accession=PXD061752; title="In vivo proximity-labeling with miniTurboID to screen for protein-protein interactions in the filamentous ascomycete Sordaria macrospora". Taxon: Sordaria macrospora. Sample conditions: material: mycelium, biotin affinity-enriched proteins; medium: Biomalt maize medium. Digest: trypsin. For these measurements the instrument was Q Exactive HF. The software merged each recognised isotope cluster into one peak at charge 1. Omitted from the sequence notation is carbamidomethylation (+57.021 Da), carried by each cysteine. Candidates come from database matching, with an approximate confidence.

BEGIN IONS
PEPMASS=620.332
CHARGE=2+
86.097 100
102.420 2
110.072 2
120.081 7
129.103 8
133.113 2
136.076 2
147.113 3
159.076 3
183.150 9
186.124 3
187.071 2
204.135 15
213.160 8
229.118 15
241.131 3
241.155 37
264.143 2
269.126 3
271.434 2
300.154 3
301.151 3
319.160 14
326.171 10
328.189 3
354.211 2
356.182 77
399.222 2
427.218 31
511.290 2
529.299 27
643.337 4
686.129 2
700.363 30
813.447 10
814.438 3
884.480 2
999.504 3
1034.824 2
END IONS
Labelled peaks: imm(L/I) 86.097, y1-H2O 129.103, y1 147.113, internal-DA-CO 159.076, y2-H2O 186.124, internal-DA 187.071, y2 204.135, a2 213.160, internal-ID 229.118, b2 241.155, internal-GNP 269.126, internal-IDA 300.154, y3-H2O 301.151, y3 319.160, internal-PID 326.171, a3 328.189, b3 356.182, a4 399.222, b4 427.218, y5-H2O 511.290, y5 529.299, y6 643.337, y7 700.363, y8 813.447, y9 884.480, y10 999.504
Sequence: [+27.9949]-VIDALGNPIDGK (confidence 0.90)
Mods: formylation on the N-terminus
Chemical formula: C54H90N14O19
Explained intensity: 92%
Backbone bonds with an ion: 9 of 11
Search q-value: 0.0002
Protein's organism: Sordaria macrospora
Neutral mass: 1238.649 Da
Stretches of unproven order: V1-I2, P8-I9